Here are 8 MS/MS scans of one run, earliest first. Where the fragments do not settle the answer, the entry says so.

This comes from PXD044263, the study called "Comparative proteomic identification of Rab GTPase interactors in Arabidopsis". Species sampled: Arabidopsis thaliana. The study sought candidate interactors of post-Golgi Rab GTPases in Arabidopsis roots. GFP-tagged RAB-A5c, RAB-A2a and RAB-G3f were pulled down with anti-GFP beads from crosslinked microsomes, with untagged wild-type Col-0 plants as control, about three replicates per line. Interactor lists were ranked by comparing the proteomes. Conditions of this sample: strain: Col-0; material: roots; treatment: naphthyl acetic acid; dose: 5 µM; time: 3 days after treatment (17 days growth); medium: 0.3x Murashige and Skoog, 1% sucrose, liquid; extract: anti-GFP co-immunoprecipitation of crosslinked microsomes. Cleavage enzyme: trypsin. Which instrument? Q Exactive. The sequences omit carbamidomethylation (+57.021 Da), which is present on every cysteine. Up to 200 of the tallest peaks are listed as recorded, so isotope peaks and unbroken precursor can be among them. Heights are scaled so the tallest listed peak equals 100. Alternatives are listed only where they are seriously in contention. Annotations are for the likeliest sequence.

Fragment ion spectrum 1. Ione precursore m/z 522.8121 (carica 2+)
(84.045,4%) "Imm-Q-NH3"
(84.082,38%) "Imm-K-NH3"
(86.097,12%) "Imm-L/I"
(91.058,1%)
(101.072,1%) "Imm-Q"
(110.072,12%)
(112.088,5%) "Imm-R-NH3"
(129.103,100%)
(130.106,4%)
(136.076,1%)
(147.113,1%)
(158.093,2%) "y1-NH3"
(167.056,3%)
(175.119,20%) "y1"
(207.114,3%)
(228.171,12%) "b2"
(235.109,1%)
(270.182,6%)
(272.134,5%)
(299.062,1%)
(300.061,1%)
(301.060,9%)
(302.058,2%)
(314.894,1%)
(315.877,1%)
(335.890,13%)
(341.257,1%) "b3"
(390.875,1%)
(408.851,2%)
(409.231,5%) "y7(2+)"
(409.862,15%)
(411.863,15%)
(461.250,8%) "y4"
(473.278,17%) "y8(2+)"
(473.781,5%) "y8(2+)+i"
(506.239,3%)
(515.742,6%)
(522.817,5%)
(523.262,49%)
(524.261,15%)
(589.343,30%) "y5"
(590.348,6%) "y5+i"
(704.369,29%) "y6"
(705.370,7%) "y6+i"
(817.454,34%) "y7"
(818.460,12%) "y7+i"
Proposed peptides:
1. VKIDKGQTR: high
Precursor mass error: +0.9 ppm | Explained intensity: 47% | Neutral mass: 1043.610 Da

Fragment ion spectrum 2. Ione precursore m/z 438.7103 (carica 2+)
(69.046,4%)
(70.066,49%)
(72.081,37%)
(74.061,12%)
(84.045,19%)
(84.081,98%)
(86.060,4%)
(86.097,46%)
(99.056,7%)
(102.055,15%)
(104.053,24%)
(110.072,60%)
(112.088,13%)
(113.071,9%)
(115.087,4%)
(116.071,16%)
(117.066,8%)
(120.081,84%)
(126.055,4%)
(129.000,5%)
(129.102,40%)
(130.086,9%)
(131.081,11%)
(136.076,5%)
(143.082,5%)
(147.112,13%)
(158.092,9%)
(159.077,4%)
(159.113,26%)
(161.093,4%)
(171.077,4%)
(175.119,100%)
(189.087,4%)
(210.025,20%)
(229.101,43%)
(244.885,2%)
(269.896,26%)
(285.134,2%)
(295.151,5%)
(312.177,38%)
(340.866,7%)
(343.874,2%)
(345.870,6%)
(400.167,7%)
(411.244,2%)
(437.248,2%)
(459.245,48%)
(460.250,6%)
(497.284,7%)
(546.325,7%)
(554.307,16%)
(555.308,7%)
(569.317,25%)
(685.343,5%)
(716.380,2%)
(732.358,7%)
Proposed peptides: no reliable match
Neutral mass: 875.406 Da

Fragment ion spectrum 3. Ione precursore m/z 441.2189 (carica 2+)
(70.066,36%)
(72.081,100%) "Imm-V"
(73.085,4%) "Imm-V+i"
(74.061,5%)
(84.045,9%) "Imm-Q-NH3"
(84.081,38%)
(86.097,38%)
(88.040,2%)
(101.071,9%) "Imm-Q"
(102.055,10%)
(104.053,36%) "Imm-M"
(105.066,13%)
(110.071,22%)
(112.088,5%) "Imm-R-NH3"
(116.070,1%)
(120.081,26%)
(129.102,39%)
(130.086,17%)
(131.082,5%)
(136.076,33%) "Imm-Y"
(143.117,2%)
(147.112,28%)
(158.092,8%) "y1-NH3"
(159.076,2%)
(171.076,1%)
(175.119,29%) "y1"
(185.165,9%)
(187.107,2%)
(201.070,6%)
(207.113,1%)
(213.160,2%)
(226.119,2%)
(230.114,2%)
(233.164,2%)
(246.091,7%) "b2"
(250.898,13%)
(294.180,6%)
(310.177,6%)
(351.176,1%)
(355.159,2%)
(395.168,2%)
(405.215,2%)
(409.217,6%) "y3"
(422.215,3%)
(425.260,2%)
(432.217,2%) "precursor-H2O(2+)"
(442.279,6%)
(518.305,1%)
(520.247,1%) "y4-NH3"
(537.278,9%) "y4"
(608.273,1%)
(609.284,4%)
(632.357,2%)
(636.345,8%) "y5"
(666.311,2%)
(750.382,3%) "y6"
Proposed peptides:
1. MNVQAYR: high
Precursor mass error: +0.8 ppm | Explained intensity: 42% | Neutral mass: 880.423 Da

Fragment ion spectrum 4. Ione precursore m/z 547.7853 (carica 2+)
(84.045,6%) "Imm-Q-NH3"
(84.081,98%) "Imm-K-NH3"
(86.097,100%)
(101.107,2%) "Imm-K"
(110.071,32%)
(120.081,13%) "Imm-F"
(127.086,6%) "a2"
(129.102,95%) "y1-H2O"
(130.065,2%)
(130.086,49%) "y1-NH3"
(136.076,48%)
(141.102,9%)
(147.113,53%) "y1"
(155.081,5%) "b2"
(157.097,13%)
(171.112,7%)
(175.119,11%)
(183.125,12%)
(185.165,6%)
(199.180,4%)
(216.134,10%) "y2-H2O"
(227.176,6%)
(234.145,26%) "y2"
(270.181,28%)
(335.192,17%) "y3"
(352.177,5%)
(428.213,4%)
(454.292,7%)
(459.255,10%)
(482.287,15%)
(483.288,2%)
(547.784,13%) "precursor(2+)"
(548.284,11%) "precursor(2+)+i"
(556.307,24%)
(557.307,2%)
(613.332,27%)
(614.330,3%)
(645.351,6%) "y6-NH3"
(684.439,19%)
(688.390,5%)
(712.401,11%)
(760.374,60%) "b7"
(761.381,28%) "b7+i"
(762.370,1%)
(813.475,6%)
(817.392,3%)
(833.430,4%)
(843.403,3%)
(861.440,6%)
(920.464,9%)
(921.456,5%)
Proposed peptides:
1. GPFMQKATSK: low
Neutral mass: 1093.556 Da

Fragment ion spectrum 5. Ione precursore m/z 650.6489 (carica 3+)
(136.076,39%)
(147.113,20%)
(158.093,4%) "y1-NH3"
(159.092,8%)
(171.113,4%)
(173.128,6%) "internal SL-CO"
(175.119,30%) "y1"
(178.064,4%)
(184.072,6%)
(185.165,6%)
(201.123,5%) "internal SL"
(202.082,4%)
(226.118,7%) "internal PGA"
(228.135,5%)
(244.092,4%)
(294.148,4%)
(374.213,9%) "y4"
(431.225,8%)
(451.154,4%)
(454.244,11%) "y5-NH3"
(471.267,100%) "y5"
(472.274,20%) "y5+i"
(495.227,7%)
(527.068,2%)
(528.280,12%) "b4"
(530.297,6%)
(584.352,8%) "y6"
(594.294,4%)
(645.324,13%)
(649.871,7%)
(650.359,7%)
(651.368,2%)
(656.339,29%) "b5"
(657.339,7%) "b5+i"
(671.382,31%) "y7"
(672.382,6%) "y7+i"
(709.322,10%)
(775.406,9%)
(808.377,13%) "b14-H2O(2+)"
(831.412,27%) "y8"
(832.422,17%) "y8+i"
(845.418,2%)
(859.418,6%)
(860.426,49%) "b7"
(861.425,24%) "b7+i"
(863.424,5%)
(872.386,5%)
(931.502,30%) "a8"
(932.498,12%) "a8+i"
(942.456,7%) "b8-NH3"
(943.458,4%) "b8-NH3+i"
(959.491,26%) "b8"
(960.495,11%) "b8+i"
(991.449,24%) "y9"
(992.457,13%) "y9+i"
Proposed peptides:
1. RLEEQFGVCCSLPGAAR: high
Precursor mass error: +0.1 ppm | Explained intensity: 73% | Neutral mass: 1948.925 Da

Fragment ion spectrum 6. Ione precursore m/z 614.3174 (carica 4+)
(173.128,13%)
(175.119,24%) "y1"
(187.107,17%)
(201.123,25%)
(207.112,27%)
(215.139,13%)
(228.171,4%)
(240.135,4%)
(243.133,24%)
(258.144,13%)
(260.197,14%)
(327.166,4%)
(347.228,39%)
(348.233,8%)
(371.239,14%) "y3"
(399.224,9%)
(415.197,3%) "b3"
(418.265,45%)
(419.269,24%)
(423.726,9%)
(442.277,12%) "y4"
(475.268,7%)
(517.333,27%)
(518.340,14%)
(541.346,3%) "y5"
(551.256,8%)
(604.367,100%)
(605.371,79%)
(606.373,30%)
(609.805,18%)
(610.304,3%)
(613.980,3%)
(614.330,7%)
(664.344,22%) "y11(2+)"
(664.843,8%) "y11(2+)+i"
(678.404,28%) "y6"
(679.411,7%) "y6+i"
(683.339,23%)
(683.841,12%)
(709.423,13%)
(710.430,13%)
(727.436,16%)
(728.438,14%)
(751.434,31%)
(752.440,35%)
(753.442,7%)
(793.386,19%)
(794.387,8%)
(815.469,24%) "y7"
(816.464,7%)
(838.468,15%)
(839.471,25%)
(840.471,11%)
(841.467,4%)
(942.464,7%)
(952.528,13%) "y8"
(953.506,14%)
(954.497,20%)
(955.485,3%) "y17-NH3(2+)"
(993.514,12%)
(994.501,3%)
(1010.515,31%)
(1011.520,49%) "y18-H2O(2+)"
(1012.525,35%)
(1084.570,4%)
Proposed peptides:
1. IWDLESGNVIMIMHHHVAPVR: fairly high
Precursor mass error: -2.3 ppm | Explained intensity: 18% | Neutral mass: 2453.240 Da

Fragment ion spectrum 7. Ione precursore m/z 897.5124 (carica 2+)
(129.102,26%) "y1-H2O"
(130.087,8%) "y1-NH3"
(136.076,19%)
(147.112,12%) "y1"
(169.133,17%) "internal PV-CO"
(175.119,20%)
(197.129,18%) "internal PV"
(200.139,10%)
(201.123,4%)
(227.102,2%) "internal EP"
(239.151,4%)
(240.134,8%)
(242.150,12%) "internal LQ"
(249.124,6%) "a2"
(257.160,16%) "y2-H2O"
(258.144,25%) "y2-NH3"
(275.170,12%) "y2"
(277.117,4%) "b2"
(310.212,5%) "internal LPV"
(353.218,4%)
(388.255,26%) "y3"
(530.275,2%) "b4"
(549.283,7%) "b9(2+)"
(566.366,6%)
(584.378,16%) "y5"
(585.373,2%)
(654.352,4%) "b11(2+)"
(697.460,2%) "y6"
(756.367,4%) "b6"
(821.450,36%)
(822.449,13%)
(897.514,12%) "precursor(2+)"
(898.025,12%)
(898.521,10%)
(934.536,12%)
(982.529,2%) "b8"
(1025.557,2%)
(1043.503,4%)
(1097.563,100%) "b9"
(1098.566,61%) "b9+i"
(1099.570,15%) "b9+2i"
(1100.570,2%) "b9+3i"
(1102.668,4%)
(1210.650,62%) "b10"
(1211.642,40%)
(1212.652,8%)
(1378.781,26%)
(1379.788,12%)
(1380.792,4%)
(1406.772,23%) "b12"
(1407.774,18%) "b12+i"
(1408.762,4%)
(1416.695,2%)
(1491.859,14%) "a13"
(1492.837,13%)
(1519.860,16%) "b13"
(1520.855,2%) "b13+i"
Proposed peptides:
1. FEPRPELIDLPVLQK: high
Precursor mass error: +0.9 ppm | Explained intensity: 66% | Neutral mass: 1793.010 Da

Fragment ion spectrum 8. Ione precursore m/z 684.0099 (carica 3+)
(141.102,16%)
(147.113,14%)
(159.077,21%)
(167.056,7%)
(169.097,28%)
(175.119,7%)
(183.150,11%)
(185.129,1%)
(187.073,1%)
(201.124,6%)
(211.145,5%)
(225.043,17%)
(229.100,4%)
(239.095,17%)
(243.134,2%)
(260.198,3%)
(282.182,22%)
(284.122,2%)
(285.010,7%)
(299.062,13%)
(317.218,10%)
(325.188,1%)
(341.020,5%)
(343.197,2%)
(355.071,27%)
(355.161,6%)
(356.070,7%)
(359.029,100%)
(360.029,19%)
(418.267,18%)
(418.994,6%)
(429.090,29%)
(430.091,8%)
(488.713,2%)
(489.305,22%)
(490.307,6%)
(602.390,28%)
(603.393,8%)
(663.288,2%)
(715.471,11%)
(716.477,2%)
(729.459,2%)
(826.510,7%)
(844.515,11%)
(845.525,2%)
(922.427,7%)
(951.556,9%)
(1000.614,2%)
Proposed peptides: unknown
Neutral mass: 2049.008 Da